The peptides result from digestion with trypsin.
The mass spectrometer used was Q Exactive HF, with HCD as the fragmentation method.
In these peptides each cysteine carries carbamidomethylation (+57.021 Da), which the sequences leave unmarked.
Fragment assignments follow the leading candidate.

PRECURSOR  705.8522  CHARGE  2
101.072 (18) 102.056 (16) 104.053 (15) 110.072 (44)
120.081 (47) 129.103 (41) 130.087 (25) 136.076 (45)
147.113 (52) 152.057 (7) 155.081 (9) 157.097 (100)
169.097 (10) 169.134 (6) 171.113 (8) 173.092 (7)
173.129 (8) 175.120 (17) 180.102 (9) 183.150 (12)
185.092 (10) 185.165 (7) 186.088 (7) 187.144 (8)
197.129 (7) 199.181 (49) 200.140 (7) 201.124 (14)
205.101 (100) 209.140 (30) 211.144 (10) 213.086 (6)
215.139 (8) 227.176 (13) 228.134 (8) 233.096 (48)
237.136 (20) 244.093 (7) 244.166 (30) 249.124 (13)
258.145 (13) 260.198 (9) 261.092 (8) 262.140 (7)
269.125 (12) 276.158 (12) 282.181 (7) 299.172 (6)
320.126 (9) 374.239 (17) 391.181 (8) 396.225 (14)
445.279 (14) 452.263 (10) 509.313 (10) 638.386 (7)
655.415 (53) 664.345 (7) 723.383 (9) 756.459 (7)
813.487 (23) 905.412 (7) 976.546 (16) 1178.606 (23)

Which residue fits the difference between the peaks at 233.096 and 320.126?
They sit 87.030 apart, and that matches serine (S) (residue mass 87.032).

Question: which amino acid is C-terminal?
That is lysine (K).

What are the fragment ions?
104.053,Imm-M
129.103,y1-H2O+
130.087,y1-NH3+
136.076,Imm-Y
147.113,y1+
205.101,a2+
233.096,b2+
260.198,y2+
282.181,internal PLA
299.172,internal LAN
320.126,b3+
374.239,y3+
396.225,internal PLAN
445.279,y4+
509.313,internal PLANL
638.386,y6-NH3+
655.415,y6+
756.459,y7+
813.487,y8+
976.546,y9+
1178.606,y11+

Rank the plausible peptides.
TMSDYGTPLANLK (99%)

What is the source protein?
Protein-tyrosine-phosphatase (CELE_Y69A2AR.19, Q95XJ2, Caenorhabditis elegans), residues 824 to 836.